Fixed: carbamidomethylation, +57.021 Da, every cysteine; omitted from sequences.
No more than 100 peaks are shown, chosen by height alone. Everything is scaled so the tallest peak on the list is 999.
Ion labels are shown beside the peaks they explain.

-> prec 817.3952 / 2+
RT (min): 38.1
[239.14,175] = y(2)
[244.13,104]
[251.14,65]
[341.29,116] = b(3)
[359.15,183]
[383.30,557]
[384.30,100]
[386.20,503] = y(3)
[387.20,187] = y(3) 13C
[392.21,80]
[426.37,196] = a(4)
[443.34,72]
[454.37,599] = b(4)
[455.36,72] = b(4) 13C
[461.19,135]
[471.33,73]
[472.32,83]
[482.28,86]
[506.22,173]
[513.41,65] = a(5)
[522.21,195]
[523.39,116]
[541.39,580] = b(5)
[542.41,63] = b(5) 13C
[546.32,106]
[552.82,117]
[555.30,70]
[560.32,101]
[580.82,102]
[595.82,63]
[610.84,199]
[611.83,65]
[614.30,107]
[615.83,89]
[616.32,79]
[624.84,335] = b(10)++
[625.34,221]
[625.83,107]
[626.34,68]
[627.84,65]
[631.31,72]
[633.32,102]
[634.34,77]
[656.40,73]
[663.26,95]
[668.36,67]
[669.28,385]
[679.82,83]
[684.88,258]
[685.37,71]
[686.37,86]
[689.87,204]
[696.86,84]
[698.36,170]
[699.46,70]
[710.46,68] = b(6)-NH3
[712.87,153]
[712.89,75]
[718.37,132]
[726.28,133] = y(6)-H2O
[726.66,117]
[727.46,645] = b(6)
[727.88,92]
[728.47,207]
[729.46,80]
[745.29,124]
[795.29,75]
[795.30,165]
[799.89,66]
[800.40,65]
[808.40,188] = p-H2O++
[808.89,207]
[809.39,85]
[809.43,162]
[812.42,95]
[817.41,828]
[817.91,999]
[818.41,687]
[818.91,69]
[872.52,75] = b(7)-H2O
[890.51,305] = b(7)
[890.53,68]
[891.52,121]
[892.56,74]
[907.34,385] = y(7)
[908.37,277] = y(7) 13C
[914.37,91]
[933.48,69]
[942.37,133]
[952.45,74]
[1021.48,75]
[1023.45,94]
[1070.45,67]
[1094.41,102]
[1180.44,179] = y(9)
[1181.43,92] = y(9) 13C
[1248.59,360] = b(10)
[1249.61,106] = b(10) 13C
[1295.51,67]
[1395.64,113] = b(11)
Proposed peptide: VKLISWYDNEFGY
P(correct): 0.99
Other contenders: nothing close
PTMs: none
Chemical formula: C79H108N16O22
Calculated mass: 1632.7824 Da
Intensity explained: 35%
Cleavages seen: 7 of 12
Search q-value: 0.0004
Protein: Glyceraldehyde-3-phosphate dehydrogenase (GAPDH, P04406)
Protein positions: 308-320
Stretches of unproven order: V1-L3, D8-E10, G12-Y13

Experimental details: The sample was taken from Homo sapiens. Sample conditions: material: neural retina; clinical group: healthy (no visual impairment). enzyme=chymotrypsin. The instrument used was timsTOF Pro 2. Fragment tolerance: 0.5 m/z.